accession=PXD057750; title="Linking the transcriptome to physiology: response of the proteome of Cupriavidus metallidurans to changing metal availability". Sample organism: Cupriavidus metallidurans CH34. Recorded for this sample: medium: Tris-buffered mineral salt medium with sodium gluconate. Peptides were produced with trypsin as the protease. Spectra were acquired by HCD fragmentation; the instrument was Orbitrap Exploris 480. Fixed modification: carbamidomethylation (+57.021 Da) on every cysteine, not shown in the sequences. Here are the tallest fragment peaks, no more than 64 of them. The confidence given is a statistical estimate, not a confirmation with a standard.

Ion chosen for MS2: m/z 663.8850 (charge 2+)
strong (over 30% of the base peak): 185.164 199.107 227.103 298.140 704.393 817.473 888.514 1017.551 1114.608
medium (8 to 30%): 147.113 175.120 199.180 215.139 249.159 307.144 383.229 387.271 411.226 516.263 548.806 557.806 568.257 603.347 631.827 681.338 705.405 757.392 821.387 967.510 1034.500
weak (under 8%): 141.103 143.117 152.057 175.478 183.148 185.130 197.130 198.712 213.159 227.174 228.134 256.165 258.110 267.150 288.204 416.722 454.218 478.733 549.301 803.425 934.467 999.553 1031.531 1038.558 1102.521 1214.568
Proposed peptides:
1. LVPEALTTDVIR [confident, 99%]
Modifications: none
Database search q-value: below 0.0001
Neutral mass: 1325.755 Da
Assigned peaks:
175.12: y1
185.13: int AL
185.16: a2
199.11: int PE-CO
213.16: b2
215.14: int LT
227.10: int PE
288.20: y2
298.14: int PEA
387.27: y3
411.23: int PEAL
548.81: y10-H2O 2+
549.30: y10-NH3 2+
557.81: y10 2+
603.35: y5
704.39: y6
817.47: y7
888.51: y8
999.55: y9-H2O
1017.55: y9
1114.61: y10